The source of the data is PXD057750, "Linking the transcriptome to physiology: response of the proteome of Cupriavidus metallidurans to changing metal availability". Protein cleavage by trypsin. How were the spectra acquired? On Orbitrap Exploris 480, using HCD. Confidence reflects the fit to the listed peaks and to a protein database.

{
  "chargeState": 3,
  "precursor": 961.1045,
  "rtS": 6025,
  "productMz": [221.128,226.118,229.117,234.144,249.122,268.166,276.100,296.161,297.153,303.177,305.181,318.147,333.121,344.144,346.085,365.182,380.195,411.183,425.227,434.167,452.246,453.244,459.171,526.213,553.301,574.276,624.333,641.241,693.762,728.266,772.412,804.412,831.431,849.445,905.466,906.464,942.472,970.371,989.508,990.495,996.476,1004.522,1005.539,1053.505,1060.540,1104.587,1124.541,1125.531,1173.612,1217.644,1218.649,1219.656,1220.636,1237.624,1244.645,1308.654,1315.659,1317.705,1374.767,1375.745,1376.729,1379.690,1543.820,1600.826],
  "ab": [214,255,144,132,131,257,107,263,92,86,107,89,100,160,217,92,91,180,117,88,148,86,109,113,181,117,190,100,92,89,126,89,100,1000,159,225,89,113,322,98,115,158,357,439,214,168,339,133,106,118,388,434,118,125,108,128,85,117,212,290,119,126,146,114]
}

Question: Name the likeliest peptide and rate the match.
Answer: (-17.03)-QAIDDDSNQTGQM(+15.99)VAALAGM(+15.99)PQATFASK, 0.99

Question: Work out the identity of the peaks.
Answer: 849.445 y8; 1053.505 y10; 1124.541 y11; 989.508 y10-CH4SO; 296.161 b3; 268.166 a3; 226.118 PQ internal; 346.085 DDD internal; 221.128 TF-CO internal; 1060.540 y11-CH4SO; 624.333 y6; 553.301 y5; 411.183 b4; 344.144 IDD internal; 452.246 y4; 229.117 ID internal; 234.144 y2; 249.122 TF internal; 1308.654 y13; 1379.690 y14; 1237.624 y12; 425.227 y8^2; 996.476 y9; 526.213 b5; 970.371 b9; 459.171 IDDD internal; 276.100 QM(+15.99) internal; 305.181 y3; 641.241 b6; 333.121 GQM(+15.99) internal; 831.431 y8-H2O; 297.153 PQA internal; 728.266 b7; 804.412 y16-H2O^2; 318.147 M(+15.99)VA internal; 434.167 TGQM(+15.99) internal

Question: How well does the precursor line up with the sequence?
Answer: Calculation gives m/z 961.1041, hence an error of +0.4 ppm.

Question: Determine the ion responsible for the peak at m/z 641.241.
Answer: The peak at m/z 641.241 is b6: the first 6 residues (QAIDDD), charge 1+.

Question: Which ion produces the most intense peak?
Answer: Ion y8 is the peak at m/z 849.445: the last 8 residues (PQATFASK), charge 1+.

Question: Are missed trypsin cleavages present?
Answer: No.